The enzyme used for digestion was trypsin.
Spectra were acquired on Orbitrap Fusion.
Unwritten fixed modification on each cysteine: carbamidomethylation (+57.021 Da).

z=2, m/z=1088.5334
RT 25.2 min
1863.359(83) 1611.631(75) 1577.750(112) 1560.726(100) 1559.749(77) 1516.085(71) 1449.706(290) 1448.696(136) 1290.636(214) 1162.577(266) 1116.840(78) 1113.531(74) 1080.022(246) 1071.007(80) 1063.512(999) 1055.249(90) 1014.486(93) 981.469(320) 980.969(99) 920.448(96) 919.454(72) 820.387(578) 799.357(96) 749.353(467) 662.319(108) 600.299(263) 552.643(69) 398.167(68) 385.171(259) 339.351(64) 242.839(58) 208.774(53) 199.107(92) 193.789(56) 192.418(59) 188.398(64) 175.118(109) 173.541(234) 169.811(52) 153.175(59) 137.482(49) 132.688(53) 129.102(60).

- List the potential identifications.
  KSPTADQGTQVGSVASGSSQQR
Chance of being right: 99%

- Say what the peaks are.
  {"175.118": "y(1)", "662.319": "y(6)", "749.353": "y(7)", "820.387": "y(8)", "919.454": "y(9)", "1063.512": "y(11)", "1162.577": "y(12)", "1290.636": "y(13)", "1448.696": "y(15)", "980.969": "y(20) 2+", "600.299": "b(6)", "1014.486": "b(10)", "1559.749": "y(16)-NH3", "199.107": "b(2)-NH3", "1080.022": "parent-NH3 2+", "385.171": "int PTAD"}